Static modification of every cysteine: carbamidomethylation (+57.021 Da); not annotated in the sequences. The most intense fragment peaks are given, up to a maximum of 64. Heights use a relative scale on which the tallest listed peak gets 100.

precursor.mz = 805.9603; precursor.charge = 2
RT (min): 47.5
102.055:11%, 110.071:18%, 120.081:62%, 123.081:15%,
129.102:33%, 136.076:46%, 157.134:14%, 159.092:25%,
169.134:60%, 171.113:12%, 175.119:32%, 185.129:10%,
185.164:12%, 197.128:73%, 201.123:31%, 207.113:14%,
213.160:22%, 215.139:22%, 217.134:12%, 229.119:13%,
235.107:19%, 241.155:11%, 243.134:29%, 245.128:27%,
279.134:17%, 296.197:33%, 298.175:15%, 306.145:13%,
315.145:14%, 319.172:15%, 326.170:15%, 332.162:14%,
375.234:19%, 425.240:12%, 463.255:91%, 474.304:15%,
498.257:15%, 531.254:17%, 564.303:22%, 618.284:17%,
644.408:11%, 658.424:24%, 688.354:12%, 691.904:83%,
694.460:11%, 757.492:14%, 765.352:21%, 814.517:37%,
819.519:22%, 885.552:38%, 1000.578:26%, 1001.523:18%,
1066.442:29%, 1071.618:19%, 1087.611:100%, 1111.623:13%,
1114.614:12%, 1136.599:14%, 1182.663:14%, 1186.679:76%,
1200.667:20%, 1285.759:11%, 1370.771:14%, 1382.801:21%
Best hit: EVPVVSDAGVALVLSR
Confidence: 0.98
Other contenders: none
PTMs: none | Precursor error: +1.3 ppm | Observed mass: 1609.906 Da | Order not fixed by the main ion series: E1-V2, A11-L12, L14-S15
Explained peaks: [(102.055, "a1"), (175.119, "y1"), (201.123, "a2"), (229.119, "b2"), (296.197, "internal VPV"), (298.175, "a3"), (326.170, "b3"), (375.234, "y3"), (425.240, "b4"), (474.304, "y4"), (498.257, "internal PVVSD"), (658.424, "y6"), (691.904, "y14++"), (757.492, "y7"), (814.517, "y8"), (885.552, "y9"), (1000.578, "y10"), (1087.611, "y11"), (1186.679, "y12"), (1285.759, "y13"), (1382.801, "y14")]

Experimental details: The digestion used trypsin. Mass spectrometer: Orbitrap Exploris 480. Fragmentation method: HCD.